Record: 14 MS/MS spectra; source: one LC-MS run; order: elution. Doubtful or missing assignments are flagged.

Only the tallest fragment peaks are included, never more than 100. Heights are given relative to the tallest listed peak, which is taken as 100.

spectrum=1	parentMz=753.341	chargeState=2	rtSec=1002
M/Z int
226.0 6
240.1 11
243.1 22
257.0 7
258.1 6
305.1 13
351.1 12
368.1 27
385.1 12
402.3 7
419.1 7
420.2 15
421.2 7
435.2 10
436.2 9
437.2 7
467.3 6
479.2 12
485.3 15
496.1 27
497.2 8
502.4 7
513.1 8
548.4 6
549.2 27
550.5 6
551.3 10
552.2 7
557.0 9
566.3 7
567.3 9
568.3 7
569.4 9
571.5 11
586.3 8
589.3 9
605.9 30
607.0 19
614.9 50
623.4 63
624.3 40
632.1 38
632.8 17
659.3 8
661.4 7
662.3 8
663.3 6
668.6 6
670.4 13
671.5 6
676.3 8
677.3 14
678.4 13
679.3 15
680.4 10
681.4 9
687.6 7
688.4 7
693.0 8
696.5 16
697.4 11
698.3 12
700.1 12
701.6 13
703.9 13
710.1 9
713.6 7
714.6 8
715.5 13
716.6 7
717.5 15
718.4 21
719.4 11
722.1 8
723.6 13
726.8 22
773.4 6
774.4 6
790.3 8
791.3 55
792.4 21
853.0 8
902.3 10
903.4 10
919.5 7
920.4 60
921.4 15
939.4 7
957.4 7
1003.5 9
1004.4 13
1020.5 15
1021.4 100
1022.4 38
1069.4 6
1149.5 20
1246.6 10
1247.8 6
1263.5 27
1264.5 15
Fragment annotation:
y3 +SAK 305.1
y4 +N(deam) 420.2
y5 +E 549.2
y6 +Q 677.3
y7 +N 791.3
y8 +E 920.4
y9 +T 1021.4
y10 +Q 1149.5
y11 +N 1263.5
y11(2+) 632.1
b2 +IE 243.1
b4 +NQ 485.3
b5 +T 586.3
b8 +ENQ 957.4
y4-H2O 402.3
y6-H2O 659.3
y7-H2O 773.4
y8-H2O 902.3
y9-NH3 1004.4
y11-H2O(2+) 623.4
b4-H2O 467.3
b6-NH3 698.3
b8-H2O 939.4
b9-NH3 1069.4
y7 iso1 792.4
y8 iso1 921.4
y9 iso1 1022.4
y11 iso1 1264.5
Rank 1: IENQTENQEN(deam)SAK
Reliability: 0.98

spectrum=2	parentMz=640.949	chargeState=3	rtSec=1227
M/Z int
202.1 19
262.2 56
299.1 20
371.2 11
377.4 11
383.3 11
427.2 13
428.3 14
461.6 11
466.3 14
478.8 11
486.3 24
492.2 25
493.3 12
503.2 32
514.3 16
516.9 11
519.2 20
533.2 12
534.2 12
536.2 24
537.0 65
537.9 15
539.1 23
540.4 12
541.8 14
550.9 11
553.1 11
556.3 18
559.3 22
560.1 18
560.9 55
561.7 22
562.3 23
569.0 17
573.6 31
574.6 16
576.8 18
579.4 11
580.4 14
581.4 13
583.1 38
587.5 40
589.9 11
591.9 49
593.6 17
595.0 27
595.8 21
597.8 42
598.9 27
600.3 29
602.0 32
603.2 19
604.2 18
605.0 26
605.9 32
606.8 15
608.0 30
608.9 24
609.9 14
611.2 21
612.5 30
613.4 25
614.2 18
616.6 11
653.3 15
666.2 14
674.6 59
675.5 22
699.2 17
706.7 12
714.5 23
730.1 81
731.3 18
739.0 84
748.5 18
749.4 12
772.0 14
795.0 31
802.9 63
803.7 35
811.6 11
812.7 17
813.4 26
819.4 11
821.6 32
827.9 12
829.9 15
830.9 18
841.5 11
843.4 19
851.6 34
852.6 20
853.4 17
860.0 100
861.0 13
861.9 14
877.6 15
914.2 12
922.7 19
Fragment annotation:
y2 +SR 262.2
y4 +DD 492.2
y6 +QQ 748.5
y8(2+) +KE 503.2
y9(2+) +D 560.9
y11(2+) +NI 674.6
y12(2+) +E 739.0
y13(2+) +Q 802.9
y14(2+) +N 860.0
b2 +SN 202.1
b14(2+) 829.9
Rank 1: SNNQENIDKEQQDDSR isolated at M+1
Reliability: 0.98

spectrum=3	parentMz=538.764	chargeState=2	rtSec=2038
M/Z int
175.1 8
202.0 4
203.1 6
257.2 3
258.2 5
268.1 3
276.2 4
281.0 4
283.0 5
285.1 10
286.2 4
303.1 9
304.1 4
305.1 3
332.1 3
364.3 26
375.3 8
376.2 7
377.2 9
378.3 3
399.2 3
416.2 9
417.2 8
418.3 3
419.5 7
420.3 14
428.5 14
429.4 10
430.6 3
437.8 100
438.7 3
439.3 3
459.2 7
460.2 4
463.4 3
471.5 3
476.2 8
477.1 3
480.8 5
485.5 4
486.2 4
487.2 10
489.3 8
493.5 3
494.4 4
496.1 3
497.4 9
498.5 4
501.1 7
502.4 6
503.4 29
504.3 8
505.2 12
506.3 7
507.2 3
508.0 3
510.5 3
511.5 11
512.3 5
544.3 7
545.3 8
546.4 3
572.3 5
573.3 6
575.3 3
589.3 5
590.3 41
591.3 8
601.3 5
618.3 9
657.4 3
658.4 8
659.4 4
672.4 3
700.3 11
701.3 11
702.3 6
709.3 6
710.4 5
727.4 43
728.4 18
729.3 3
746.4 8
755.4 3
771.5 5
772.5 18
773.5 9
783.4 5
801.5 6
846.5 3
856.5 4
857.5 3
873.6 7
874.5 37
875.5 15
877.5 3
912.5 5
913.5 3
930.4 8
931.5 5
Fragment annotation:
y2 +EK 276.2
y3 +T 377.2
y4 +V 476.2
y5 +N 590.3
y6 +H 727.4
y6(2+) 364.3
y7 +F 874.5
y7(2+) 437.8
y8(2+) +M 503.4
b2 +AM 203.1
b4 +FH 487.2
b5 +N 601.3
b6 +V 700.3
b7 +T 801.5
b8 +E 930.4
y2-H2O 258.2
y7-H2O 856.5
b3-H2O 332.1
b7-H2O 783.4
b8-H2O 912.5
a2 175.1
y3 iso1 378.3
y4 iso1 477.1
y5 iso1 591.3
y6 iso1 728.4
y7 iso1 875.5
b8 iso1 931.5
Rank 1: AMFHNVTEK
Reliability: 0.99

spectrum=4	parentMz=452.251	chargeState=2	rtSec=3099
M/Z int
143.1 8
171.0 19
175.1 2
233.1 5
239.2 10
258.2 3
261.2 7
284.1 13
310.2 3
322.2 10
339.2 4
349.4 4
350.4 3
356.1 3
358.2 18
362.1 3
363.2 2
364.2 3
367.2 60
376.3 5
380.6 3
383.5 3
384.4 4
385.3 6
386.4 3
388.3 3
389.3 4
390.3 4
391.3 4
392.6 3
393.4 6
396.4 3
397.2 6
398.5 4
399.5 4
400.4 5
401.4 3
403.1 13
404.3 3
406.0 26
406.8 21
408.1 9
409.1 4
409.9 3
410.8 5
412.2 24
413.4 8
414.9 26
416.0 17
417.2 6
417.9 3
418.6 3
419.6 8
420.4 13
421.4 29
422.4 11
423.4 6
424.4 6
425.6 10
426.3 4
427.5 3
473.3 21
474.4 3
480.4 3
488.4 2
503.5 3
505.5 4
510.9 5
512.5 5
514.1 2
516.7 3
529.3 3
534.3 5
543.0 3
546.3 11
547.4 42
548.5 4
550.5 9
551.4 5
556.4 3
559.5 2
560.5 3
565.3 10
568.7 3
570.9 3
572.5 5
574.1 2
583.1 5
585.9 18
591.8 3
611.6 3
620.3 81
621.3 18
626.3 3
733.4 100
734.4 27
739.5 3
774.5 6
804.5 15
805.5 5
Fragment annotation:
y2 +NK 261.2
y3 +P 358.2
y4 +D 473.3
y5 +F 620.3
y6 +I 733.4
y6(2+) 367.2
y7 +A 804.5
b2 +VA 171.0
b3 +I 284.1
b5 +FD 546.3
b7-H2O 739.5
a2 143.1
y4 iso1 474.4
y5 iso1 621.3
y6 iso1 734.4
y7 iso1 805.5
Rank 1: VAIFDPNK
Reliability: 0.99

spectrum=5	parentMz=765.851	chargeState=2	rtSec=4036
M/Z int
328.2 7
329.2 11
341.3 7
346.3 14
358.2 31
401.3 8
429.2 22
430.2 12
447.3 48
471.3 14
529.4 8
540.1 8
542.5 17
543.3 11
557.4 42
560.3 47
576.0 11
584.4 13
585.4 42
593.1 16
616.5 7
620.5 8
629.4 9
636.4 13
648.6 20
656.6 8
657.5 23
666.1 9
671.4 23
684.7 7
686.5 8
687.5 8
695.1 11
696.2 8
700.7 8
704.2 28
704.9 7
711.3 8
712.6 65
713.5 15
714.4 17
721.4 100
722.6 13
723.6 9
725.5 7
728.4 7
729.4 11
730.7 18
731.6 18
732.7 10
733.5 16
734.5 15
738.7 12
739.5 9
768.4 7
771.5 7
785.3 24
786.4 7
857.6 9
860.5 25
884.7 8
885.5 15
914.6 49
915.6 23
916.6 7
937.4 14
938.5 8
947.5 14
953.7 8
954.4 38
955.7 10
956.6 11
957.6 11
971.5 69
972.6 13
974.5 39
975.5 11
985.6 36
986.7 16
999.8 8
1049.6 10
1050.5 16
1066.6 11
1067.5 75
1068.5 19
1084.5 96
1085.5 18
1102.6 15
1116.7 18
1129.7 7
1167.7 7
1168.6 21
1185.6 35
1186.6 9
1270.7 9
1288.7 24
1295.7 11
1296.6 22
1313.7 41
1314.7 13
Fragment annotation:
y3 +QQA 346.3
y4 +T 447.3
y5 +L 560.3
y7 +NW 860.5
y8 +N 974.5
y9 +Q 1102.6
y11 +DA 1288.7
b3 +NQD 358.2
b4 +A 429.2
b5 +Q 557.4
b6 +N 671.4
b7 +N 785.3
b8 +W 971.5
b9 +L 1084.5
b10 +T 1185.6
b11 +Q 1313.7
y3-H2O 328.2
y3-NH3 329.2
y6-H2O 728.4
y6-NH3 729.4
y11-H2O 1270.7
b3-NH3 341.3
b7-NH3 768.4
b8-NH3 954.4
b9-H2O 1066.6
b9-NH3 1067.5
b10-H2O 1167.7
b10-NH3 1168.6
b11-H2O 1295.7
b11-NH3 1296.6
a4 401.3
a5 529.4
b7 iso1 786.4
b8 iso1 972.6
y8 iso1 975.5
b9-NH3 iso1 1068.5
b9 iso1 1085.5
b10 iso1 1186.6
b11 iso1 1314.7
Rank 1: NQDAQNNWLTQQA
Reliability: 0.99

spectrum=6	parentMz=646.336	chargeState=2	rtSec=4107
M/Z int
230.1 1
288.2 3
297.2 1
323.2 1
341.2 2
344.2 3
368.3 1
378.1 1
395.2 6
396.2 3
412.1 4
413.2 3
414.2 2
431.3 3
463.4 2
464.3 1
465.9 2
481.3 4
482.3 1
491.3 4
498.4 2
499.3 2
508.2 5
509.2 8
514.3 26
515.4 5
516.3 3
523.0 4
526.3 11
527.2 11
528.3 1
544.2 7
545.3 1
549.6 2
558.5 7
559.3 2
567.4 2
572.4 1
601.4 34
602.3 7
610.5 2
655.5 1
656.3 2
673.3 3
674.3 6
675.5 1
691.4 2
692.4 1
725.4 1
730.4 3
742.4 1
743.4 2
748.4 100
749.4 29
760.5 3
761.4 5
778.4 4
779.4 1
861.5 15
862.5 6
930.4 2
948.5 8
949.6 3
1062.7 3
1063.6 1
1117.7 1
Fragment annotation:
y2 +IR 288.2
y4 +PE 514.3
y5 +S 601.4
y6 +F 748.4
y7 +I 861.5
y8 +S 948.5
y9 +N 1062.7
y10(2+) +A 567.4
b4 344.2
b6 +SI 544.2
b7 +F 691.4
b8 +S 778.4
y6-H2O 730.4
b6-H2O 526.3
b7-H2O 673.3
b7-NH3 674.3
b8-H2O 760.5
b8-NH3 761.4
y4 iso1 515.4
b6 iso1 545.3
y5 iso1 602.3
b7-NH3 iso1 675.5
b7 iso1 692.4
y6 iso1 749.4
b8 iso1 779.4
y7 iso1 862.5
y8 iso1 949.6
y9 iso1 1063.6
Rank 1: SAANSIFSPEIR
Reliability: 0.99

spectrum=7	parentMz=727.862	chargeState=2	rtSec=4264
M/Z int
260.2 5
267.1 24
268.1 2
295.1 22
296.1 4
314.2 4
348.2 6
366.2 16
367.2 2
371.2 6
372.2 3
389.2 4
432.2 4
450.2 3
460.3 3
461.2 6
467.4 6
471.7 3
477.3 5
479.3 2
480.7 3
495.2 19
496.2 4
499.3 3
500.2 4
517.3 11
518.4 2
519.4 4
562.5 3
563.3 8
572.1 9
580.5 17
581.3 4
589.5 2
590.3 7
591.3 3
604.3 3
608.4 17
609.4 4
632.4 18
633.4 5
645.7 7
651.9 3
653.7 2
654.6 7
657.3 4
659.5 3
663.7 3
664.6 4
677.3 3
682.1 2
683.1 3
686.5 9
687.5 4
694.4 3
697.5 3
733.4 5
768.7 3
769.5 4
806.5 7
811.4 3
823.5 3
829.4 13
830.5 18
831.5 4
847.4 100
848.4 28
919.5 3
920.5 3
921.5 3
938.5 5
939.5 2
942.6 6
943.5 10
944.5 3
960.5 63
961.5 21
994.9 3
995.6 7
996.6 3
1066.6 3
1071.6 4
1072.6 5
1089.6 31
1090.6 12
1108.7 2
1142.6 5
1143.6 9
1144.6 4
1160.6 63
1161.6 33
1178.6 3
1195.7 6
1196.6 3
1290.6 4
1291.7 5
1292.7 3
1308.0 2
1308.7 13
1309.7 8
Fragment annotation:
y2 +IK 260.2
y3 +E 389.2
y4 +Q 517.3
y5 +D 632.4
y6 +T 733.4
y7 +N 847.4
y8 +L 960.5
y9 +E 1089.6
y10 +A 1160.6
b2 +FF 295.1
b3 +A 366.2
b4 +E 495.2
b5 +L 608.4
b7 +NT 823.5
b8 +D 938.5
b9 +Q 1066.6
b10 +E 1195.7
b11 +I 1308.7
y3-H2O 371.2
y4-H2O 499.3
y7-H2O 829.4
y7-NH3 830.5
y8-H2O 942.6
y8-NH3 943.5
y9-H2O 1071.6
y9-NH3 1072.6
y10-H2O 1142.6
y10-NH3 1143.6
b3-H2O 348.2
b4-H2O 477.3
b5-H2O 590.3
b8-NH3 921.5
b10-NH3 1178.6
b11-NH3 1291.7
a2 267.1
a4 467.4
a6 694.4
b4 iso1 496.2
y4 iso1 518.4
b5-H2O iso1 591.3
b5 iso1 609.4
y5 iso1 633.4
y7-NH3 iso1 831.5
y7 iso1 848.4
b8 iso1 939.5
y8-NH3 iso1 944.5
y8 iso1 961.5
y9 iso1 1090.6
y10-NH3 iso1 1144.6
y10 iso1 1161.6
b10 iso1 1196.6
b11-NH3 iso1 1292.7
b11 iso1 1309.7
Rank 1: FFAELNTDQEIK
Reliability: 0.99

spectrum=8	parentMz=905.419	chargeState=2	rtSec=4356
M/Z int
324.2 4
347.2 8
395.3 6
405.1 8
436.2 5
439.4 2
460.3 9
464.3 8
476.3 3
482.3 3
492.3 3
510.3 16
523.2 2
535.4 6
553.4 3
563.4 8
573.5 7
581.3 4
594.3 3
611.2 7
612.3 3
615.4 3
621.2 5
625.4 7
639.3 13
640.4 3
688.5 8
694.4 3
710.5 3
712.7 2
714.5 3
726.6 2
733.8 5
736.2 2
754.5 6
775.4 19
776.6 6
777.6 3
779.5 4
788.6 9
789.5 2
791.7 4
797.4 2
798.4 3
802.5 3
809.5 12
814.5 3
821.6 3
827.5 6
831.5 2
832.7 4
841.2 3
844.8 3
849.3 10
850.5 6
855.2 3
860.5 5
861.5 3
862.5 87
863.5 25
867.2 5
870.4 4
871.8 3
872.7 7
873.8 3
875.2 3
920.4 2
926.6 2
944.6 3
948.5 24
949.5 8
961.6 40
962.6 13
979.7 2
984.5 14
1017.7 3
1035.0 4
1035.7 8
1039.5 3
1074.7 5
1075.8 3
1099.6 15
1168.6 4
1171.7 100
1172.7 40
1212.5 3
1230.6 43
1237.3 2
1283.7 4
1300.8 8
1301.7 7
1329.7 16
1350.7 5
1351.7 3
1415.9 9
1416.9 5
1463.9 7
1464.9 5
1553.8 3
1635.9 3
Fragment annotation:
y3 +GDR 347.2
y4 +I 460.3
y5 +I 573.5
y6 +D 688.5
y7 +S 775.4
y8 +S 862.5
y9 +V 961.6
y10 +I 1074.7
y11 +P 1171.7
y12 +E 1300.8
y13 +D 1415.9
y14(2+) +C(cam) 788.6
b3 +AYC(cam) 395.3
b4 +D 510.3
b5 +E 639.3
b6 +P 736.2
b7 +I 849.3
b8 +V 948.5
b9 +S 1035.7
b12 +SDI 1350.7
b13 +I 1463.9
b15 +GD 1635.9
y9-NH3 944.6
y12-NH3 1283.7
b4-H2O 492.3
b5-H2O 621.2
b7-H2O 831.5
a4 482.3
a5 611.2
b5 iso1 640.4
y7 iso1 776.6
b7 iso1 850.5
y8 iso1 863.5
b8 iso1 949.5
y9 iso1 962.6
y10 iso1 1075.8
y11 iso1 1172.7
y12 iso1 1301.7
b12 iso1 1351.7
y13 iso1 1416.9
b13 iso1 1464.9
Rank 1: AYC(cam)DEPIVSSDIIGDR
Reliability: 0.99

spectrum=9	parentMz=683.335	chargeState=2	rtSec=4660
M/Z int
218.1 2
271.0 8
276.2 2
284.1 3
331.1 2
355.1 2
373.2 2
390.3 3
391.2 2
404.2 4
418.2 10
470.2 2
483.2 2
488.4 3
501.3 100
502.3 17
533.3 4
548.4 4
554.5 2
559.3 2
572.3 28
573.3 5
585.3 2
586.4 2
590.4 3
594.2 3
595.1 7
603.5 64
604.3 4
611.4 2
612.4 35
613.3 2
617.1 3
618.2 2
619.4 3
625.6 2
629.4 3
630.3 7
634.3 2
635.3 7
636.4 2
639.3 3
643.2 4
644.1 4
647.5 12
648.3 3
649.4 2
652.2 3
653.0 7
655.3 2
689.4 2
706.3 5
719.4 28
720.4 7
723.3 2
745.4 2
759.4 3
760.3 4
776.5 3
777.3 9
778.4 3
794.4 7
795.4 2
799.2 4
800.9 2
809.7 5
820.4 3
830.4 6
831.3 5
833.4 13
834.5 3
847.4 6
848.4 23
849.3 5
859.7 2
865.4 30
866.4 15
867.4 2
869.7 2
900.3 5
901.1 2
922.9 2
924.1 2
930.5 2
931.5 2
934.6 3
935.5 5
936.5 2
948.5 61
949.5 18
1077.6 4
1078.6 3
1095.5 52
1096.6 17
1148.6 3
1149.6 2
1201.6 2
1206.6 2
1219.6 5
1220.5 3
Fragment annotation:
y2 +AK 218.1
y3 +W 404.2
y4 +P 501.3
y5 +A 572.3
y6 +F 719.4
y7 +N 833.4
y8 +N(deam) 948.5
y9 +F 1095.5
y10(2+) +Q 612.4
b4 418.2
b5 +N(deam) 533.3
b7 +NF 794.4
b8 +A 865.4
b10 +PW 1148.6
b11 +A 1219.6
y4-H2O 483.2
b6-H2O 629.4
b6-NH3 630.3
b7-NH3 777.3
b8-H2O 847.4
b8-NH3 848.4
a4 390.3
y4 iso1 502.3
y5 iso1 573.3
y6 iso1 720.4
b7-NH3 iso1 778.4
b7 iso1 795.4
y7 iso1 834.5
b8-NH3 iso1 849.3
b8 iso1 866.4
y8 iso1 949.5
y9 iso1 1096.6
b10 iso1 1149.6
b11 iso1 1220.5
Rank 1: AAQFN(deam)NFAPWAK
Reliability: 0.95

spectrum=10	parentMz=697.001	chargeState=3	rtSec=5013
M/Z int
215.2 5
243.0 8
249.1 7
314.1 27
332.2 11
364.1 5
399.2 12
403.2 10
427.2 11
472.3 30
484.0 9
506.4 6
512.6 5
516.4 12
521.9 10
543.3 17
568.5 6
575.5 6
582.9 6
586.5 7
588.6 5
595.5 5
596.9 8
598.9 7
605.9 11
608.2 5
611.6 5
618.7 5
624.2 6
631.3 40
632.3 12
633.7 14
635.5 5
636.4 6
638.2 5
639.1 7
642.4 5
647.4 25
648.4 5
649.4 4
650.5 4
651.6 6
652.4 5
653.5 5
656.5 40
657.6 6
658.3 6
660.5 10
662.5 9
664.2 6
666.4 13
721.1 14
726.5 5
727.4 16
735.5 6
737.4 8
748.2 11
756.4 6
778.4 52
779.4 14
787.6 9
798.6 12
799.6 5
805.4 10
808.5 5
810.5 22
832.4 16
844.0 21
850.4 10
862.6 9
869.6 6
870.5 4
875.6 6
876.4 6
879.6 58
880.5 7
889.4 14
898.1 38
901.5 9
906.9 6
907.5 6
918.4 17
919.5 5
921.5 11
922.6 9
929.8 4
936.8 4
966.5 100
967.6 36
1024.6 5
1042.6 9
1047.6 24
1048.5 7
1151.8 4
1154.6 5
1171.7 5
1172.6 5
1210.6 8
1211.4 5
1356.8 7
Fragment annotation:
y3 +NAK 332.2
y4 +A 403.2
y5 +I 516.4
y6 +D 631.3
y7 +F 778.4
y9 +YT 1042.6
y9(2+) 521.9
y10 +E 1171.7
y10(2+) 586.5
y13(2+) +QGI 735.5
y15(2+) +N(deam)N 850.4
y16(2+) +N 906.9
b6 748.2
b7 +G 805.4
b8 +I 918.4
b9 +E 1047.6
b10 +Y 1210.6
b10(2+) 605.9
b11(2+) +T 656.5
b13(2+) +FD 787.6
b14(2+) +I 844.0
y10-NH3 1154.6
y12-H2O(2+) 662.5
y16-H2O(2+) 898.1
b8-NH3 901.5
b11-H2O(2+) 647.4
b12-H2O(2+) 721.1
a2 249.1
b15(2+) or y8 879.6
y6 iso1 632.3
y7 iso1 779.4
b8 iso1 919.5
b9 iso1 1048.5
b10 iso1 1211.4
Rank 1: YINN(deam)NQGIEYTFDIANAK
Reliability: 0.40
Alternative assignments: YIN(deam)NNQGIEYTFDIANAK (prob. 0.30); YINNN(deam)QGIEYTFDIANAK (prob. 0.20)
Positional isomers that this scan does not fully resolve.

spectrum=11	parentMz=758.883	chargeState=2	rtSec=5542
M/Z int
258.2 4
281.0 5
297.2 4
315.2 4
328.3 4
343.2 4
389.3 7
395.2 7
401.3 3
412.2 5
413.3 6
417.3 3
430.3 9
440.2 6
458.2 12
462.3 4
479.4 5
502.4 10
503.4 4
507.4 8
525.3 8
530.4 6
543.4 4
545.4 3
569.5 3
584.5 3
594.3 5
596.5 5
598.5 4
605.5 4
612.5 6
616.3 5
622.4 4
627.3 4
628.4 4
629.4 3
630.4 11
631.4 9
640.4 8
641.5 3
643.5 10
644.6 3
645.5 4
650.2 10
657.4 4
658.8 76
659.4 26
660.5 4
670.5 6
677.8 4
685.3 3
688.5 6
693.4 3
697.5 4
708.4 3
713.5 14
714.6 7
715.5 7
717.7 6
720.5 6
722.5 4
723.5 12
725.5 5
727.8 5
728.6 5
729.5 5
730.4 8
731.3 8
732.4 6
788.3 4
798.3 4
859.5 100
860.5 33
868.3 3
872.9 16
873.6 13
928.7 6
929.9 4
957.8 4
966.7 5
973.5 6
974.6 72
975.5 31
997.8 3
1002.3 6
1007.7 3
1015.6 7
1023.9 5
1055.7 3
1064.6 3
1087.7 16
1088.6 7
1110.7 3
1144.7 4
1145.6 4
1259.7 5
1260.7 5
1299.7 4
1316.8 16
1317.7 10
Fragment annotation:
y3 +IEK 389.3
y4 +I 502.4
y7 +PME 859.5
y8 +D 974.6
y9 +L 1087.7
y10 +G 1144.7
y11 +N(deam) 1259.7
y12 +G 1316.8
y12(2+) 658.8
b5 430.3
b6 +L 543.4
b10 1015.6
y12-NH3 1299.7
y12-H2O(2+) 650.2
b5-H2O 412.2
b5-NH3 413.3
b6-H2O 525.3
b7-H2O 640.4
y11(2+) or a7 630.4
y4 iso1 503.4
b7-H2O iso1 641.5
y7 iso1 860.5
y8 iso1 975.5
y9 iso1 1088.6
y12 iso1 1317.7
Rank 1: SLGN(deam)GLDPMEIIEK
Reliability: 0.90

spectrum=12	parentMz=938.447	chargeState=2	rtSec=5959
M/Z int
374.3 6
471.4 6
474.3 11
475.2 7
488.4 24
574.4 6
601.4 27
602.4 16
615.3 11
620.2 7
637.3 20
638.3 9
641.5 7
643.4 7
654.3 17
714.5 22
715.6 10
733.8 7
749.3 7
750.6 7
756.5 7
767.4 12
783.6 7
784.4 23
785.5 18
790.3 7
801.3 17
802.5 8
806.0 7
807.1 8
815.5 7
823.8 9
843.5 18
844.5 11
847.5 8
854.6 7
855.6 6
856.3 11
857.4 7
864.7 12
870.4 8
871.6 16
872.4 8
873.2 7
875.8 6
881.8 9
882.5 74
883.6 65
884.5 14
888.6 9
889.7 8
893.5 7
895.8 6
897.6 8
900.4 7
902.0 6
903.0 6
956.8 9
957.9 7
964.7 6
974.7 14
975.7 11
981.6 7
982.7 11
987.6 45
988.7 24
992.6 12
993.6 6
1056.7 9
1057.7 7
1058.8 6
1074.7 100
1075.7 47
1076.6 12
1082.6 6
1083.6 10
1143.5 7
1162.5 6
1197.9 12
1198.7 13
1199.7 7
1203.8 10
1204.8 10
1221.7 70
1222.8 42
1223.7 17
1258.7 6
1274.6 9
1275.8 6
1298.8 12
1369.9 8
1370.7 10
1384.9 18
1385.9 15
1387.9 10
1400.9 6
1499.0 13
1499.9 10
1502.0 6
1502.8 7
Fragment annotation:
y3 +NLK 374.3
y4 +N 488.4
y5 +I 601.4
y6 +I 714.5
y7 +E 843.5
y9 +GS 987.6
y10 +S 1074.7
y11 +F 1221.7
y12 +Y 1384.9
b5 654.3
b6 +F 801.3
b11 1274.6
y4-NH3 471.4
b4-NH3 474.3
b5-NH3 637.3
b6-NH3 784.4
b7-H2O 870.4
b10-H2O 1143.5
b12-NH3 1370.7
b5-NH3 iso1 638.3
y6 iso1 715.6
b6 iso1 802.5
y7 iso1 844.5
y9 iso1 988.7
y10 iso1 1075.7
y11 iso1 1222.8
b11 iso1 1275.8
y12 iso1 1385.9
Rank 1: N(deam)NFNYFSGSEIINNLK isolated at M+1
Reliability: 0.85
Alternative assignments: anything else (prob. 0.15)

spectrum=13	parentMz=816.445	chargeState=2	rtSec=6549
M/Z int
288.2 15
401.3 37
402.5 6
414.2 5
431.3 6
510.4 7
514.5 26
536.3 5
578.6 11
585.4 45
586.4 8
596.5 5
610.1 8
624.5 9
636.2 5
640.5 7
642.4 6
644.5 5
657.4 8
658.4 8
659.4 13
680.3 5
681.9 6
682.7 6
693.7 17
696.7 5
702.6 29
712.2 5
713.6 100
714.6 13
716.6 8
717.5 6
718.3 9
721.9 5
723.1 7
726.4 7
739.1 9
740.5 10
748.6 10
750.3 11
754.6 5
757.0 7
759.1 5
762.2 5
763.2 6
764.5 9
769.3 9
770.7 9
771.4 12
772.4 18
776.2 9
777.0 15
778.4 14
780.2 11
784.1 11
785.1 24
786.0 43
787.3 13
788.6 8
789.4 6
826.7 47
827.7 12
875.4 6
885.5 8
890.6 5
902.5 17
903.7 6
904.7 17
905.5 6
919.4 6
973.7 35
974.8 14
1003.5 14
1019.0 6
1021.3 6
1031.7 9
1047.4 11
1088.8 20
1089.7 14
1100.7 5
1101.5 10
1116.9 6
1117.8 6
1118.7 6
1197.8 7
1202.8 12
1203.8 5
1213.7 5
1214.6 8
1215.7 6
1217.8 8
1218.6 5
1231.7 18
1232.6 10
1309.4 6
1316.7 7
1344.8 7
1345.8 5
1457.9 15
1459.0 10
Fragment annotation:
y3 +LIR 401.3
y4 +L 514.5
y5 +A 585.4
y6 +Q 713.6
y7 +I 826.7
y8 +F 973.7
y9 +D 1088.8
y10 +N 1202.8
y12(2+) +SN 702.6
y13(2+) +I 759.1
b6 659.4
b8 +FI 919.4
b9 +Q 1047.4
b10 +A 1118.7
b11 +L 1231.7
b12 +L 1344.8
b13 +I 1457.9
b6-NH3 642.4
b7-H2O 788.6
b8-NH3 902.5
b10-H2O 1100.7
b10-NH3 1101.5
b11-H2O 1213.7
b11-NH3 1214.6
a7 778.4
a3 or y2 288.2
y3 iso1 402.5
y5 iso1 586.4
y6 iso1 714.6
y7 iso1 827.7
b8-NH3 iso1 903.7
y8 iso1 974.8
y9 iso1 1089.7
y10 iso1 1203.8
b11-NH3 iso1 1215.7
b11 iso1 1232.6
b12 iso1 1345.8
b13 iso1 1459.0
Rank 1: DISNNDFIQALLIR
Reliability: 0.99

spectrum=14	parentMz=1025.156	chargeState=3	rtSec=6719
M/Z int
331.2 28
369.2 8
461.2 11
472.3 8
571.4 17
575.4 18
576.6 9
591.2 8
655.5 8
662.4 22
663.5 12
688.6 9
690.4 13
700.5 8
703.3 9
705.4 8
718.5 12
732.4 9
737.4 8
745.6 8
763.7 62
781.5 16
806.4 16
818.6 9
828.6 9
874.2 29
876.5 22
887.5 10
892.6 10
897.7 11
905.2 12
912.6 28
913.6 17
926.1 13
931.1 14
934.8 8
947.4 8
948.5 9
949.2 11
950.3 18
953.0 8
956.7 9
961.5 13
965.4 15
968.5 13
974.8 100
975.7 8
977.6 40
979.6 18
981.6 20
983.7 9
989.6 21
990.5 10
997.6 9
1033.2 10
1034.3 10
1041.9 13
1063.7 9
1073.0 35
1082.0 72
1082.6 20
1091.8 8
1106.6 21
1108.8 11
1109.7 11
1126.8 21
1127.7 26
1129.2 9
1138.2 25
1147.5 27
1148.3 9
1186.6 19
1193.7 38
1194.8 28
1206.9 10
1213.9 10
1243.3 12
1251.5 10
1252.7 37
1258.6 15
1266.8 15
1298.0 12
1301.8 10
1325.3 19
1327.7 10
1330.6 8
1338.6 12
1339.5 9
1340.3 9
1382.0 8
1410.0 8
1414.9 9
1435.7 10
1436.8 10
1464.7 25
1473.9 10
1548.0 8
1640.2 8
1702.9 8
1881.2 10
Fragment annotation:
y4 461.2
y5 +N 575.4
y6 +S 662.4
y7 +T 763.7
y8 +I 876.5
y9 +T 977.6
y10 +E 1106.6
y11 +S 1193.7
y14 +GGQ 1435.7
y14(2+) 718.5
y17(2+) +DYF 931.1
y18(2+) +S 974.8
y20(2+) +DV 1082.0
y21(2+) +L 1138.2
y24(2+) +VDL 1301.8
b4 472.3
b5 +V 571.4
b8 +DLL 912.6
b10 +DV 1126.8
b22(2+) 1206.9
b26(2+) 1414.9
b7-H2O 781.5
b10-NH3 1109.7
y5 iso1 576.6
y6 iso1 663.5
b8 iso1 913.6
y14 iso1 1436.8
Rank 1: DQLDVDLLDVSDYFGGQSETITSNSQVK
Reliability: 0.99

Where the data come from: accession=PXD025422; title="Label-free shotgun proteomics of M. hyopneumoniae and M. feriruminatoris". Organisms in this study: Mesomycoplasma hyopneumoniae 232 and Mycoplasma feriruminatoris. Washed cell pellets lysed in urea or SDS (FASP) buffer, reduced, alkylated, digested with Lys-C then trypsin, C18 desalted; nanoLC C18 120 min gradient on LTQ-Orbitrap Velos Pro, positive DDA top-20 CID. Conditions of this sample: strain: 232; material: cells; medium: Hayflick medium without glucose with 0.5% sodium pyruvate; time: 48 h growth. Peptides were produced with trypsin as the protease. Instrument = LTQ Orbitrap Velos; fragmentation = CID. Fragments were measured at unit resolution, so match them within 0.5 m/z.